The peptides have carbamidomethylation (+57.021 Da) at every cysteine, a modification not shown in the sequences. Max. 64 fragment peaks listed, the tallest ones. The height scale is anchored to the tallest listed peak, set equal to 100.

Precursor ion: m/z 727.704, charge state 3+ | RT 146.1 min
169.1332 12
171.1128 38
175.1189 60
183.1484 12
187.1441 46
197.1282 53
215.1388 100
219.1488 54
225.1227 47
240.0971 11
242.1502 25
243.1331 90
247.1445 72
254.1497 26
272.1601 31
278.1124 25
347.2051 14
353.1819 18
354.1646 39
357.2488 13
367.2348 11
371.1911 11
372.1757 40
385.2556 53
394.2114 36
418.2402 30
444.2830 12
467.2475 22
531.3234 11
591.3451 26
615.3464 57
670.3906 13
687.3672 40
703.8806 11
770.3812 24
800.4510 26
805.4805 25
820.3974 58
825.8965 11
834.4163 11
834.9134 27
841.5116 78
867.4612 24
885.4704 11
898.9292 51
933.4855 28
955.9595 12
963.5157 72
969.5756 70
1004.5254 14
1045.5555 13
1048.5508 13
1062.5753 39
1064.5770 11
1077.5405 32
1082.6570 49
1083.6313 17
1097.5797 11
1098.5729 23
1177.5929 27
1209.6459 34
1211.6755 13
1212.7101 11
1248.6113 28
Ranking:
- RVATLEQSYEALCELAATR (99%)
PTMs: only the fixed ones
Calculated mass: 2180.0896 Da
Neutral mass: 2180.090 Da
Identified fragments:
* 175.1189 = y1
* 347.2051 = y3
* 418.2402 = y4
* 531.3234 = y5
* 820.3974 = y7
* 933.4855 = y8
* 467.2475 = y8^2
* 1004.5254 = y9
* 670.3906 = b6
* 885.4704 = b8
* 1048.5508 = b9
* 1177.5929 = b10
* 1248.6113 = b11
* 825.8965 = b14^2
* 867.4612 = b8-18

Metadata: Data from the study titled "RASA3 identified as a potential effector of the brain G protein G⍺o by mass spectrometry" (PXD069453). Species: Mus musculus. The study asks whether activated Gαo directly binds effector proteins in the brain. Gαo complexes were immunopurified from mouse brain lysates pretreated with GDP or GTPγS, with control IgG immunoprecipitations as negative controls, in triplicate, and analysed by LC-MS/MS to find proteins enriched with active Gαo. Enzymatic digestion was performed using trypsin. Source instrument: Q Exactive Plus.